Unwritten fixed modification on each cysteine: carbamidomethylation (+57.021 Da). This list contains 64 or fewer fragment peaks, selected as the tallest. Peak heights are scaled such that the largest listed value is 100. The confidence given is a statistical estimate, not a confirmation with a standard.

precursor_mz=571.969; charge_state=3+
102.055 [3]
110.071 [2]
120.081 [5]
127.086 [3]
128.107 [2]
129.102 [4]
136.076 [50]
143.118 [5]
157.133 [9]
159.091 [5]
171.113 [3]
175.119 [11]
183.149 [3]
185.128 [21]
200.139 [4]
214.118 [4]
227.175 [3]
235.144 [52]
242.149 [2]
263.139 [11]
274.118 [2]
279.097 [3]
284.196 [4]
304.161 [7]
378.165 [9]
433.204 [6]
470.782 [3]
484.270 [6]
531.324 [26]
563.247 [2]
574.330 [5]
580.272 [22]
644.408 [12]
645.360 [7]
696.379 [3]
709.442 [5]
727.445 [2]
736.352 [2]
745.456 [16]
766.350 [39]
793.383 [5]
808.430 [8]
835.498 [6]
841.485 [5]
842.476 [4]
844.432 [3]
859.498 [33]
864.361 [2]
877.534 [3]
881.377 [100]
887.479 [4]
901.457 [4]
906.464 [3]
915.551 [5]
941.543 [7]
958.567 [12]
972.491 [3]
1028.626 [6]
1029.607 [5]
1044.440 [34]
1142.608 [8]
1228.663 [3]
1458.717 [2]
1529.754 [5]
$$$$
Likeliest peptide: QHEELVGIYASQLAR (0.90)
Share of listed intensity explained: 13%; Backbone bonds with an ion: 4 of 14; Neutral mass: 1712.885 Da
What each peak is: y1 +R 175.119 | y5 574.330 | y7 +YA 808.430 | b7 793.383 | b8 +I 906.464 | E immonium 102.055 | H immonium 110.071 | Y immonium 136.076

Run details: The sample comes from Nicotiana benthamiana. The sample: material: leaf nuclear fractions and isolated Cajal bodies; extract: fluorescence-activated sorted nuclei and particles, crosslink reversed; method: label-free, Orbitrap Exploris 480, top20 HCD; pooled peak list. Digestion was done with trypsin. Multiply charged fragments may be listed at their singly charged m/z, since the data were charge-deconvoluted.